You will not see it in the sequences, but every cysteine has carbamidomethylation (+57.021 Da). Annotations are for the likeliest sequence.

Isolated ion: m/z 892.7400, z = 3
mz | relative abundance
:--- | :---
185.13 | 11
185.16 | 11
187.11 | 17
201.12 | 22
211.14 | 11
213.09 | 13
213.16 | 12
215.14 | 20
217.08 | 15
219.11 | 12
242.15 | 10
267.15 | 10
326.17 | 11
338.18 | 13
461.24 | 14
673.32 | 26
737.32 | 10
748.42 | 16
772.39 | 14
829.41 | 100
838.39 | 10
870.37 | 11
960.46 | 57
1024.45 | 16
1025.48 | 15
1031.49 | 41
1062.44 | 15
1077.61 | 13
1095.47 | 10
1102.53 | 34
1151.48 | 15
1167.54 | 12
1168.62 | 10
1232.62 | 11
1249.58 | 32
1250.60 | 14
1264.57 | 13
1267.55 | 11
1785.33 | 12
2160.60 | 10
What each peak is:
187.11: b2
673.32: y6-CH4SO
737.32: y6
772.39: y7-CH4SO
829.41: y8-CH4SO
960.46: y9-CH4SO
1024.45: y9
1031.49: y10-CH4SO
1062.44: b10-H2O
1102.53: y11-CH4SO
1151.48: b11
1264.57: b12
Assignment: SVTDSDVDNFAIVFAAMGVNM[+15.9949]ETAR, 0.60
Precursor neutral mass: 2675.198 Da

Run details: The sample material stems from Schistosoma mansoni. Sample conditions: material: male posterior third (back end); time: adult, 45 days after mouse infection; sex: male. The peptides come from proteins digested with trypsin.